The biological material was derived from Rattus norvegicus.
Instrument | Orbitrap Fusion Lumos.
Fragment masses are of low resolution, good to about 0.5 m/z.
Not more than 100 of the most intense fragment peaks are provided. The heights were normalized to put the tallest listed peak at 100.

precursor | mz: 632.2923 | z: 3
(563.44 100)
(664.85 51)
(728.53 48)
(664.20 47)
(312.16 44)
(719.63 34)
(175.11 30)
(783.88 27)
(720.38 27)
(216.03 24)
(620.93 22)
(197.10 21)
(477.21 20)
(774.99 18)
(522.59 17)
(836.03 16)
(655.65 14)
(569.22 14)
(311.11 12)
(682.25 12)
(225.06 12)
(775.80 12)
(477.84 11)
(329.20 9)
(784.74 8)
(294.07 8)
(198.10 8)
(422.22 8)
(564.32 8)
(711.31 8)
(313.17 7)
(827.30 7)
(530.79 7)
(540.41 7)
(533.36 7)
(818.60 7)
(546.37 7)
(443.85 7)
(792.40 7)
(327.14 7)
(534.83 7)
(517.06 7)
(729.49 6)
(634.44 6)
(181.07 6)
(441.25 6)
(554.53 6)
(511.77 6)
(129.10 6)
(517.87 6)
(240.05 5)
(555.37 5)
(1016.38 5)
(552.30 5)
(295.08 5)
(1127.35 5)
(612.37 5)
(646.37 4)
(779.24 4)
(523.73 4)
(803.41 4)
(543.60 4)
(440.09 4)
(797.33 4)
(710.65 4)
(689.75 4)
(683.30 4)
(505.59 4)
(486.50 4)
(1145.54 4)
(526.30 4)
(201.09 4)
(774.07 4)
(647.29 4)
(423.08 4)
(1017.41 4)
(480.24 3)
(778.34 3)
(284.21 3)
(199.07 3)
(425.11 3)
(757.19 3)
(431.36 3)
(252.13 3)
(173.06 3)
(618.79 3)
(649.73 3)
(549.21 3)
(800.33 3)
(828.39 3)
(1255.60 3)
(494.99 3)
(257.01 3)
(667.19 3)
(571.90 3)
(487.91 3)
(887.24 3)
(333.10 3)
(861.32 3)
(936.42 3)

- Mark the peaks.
  175.11: y1; 197.10: a2; 225.06: b2; 284.21: a3; 294.07: b3-H2O or y2-H2O; 312.16: y2 or b3; 422.22: b4-H2O; 441.25: y3; 477.21: y7++; 534.83: y8++; 563.44: y9++; 569.22: y4; 620.93: y10++; 664.20: y11++ or b12++; 682.25: y5; 683.30: y5 isotope; 728.53: y12++; 797.33: y6; 827.30: b8; 828.39: b8 isotope; 836.03: y14++; 936.42: y7-NH3

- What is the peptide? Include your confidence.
  [Ammonia-loss]-QLSQQSDGDRDLQEHR [0.99]

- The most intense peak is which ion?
  The signal at m/z 563.44 is annotated y9++: the last 9 residues (GDRDLQEHR), charge 2+.

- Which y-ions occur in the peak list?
  y1, y3, y4, y5, y6, y7, y8, y9, y10, y12 and y14.